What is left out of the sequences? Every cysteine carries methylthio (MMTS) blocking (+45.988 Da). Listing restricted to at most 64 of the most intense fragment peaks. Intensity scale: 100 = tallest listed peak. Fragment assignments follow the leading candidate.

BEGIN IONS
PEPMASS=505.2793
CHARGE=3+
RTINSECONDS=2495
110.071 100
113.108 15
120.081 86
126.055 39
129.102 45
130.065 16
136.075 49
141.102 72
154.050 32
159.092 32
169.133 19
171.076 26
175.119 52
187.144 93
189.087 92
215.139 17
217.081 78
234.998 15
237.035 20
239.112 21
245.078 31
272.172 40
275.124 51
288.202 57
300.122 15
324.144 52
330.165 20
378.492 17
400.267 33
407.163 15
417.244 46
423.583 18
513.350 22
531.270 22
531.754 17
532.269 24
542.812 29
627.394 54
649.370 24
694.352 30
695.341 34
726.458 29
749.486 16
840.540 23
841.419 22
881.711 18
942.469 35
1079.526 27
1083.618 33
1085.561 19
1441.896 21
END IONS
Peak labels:
y1	175.119
a2	189.087
b2	217.081
y2	272.172
b3-H2O	300.122
TID internal	330.165
y3	400.267
y4	513.350
y5	627.394
y11 2+	649.370
y6	726.458
y9	1083.618
Candidates, best first: {"SETIDEIVNIKPR": 0.99}
Mods: none
Molecular formula: C65H112N18O23
Share of listed intensity explained: 27%
Cleavages seen: 8 of 12
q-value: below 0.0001
Protein: LOW QUALITY PROTEIN: titin (LOC103524768, A0A3Q0IN52)

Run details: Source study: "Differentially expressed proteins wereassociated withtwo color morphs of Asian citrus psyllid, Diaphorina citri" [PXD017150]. Material from Diaphorina citri was analysed. Proteolytic enzyme: trypsin. Instrument used: Q Exactive.